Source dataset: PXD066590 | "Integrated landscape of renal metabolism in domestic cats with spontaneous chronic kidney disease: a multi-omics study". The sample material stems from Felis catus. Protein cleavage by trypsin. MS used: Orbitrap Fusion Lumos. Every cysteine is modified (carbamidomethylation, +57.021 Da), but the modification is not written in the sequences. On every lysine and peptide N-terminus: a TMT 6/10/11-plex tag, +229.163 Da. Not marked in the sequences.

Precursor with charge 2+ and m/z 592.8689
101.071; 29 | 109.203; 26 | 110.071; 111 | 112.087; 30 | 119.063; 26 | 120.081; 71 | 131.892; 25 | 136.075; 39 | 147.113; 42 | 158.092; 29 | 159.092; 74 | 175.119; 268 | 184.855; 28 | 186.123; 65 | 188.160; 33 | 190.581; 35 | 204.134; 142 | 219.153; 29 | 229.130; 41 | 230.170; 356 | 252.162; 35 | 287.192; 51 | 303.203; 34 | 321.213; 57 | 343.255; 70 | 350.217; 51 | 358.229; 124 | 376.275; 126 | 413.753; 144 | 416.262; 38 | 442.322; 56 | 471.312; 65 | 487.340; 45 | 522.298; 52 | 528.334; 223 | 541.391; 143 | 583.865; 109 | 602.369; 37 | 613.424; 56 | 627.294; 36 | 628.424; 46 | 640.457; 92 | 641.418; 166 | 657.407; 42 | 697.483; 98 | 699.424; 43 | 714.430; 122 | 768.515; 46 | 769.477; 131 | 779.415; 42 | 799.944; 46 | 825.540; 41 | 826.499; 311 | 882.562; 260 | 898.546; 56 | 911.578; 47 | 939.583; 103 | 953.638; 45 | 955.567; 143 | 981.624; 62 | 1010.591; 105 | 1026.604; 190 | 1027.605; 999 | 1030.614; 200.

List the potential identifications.
GALGIQGLAR
Chance of being right: 0.99
Lower-ranked matches: none in contention

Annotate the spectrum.
- 101.071: imm(Q)
- 112.087: imm(R-17)
- 158.092: y1-17
- 175.119: y1
- 229.130: y2-17
- 230.170: whole tag
- 287.192: b1
- 358.229: b2
- 416.262: y4
- 471.312: b3
- 528.334: b4
- 583.865: parent-18(2+)
- 613.424: a5
- 641.418: b5
- 657.407: y6
- 714.430: y7
- 769.477: b6
- 826.499: b7
- 898.546: y9
- 939.583: b8

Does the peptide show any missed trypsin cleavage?
There are none.

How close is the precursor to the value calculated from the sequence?
Theory gives m/z 592.8693; the error is then -0.6 ppm.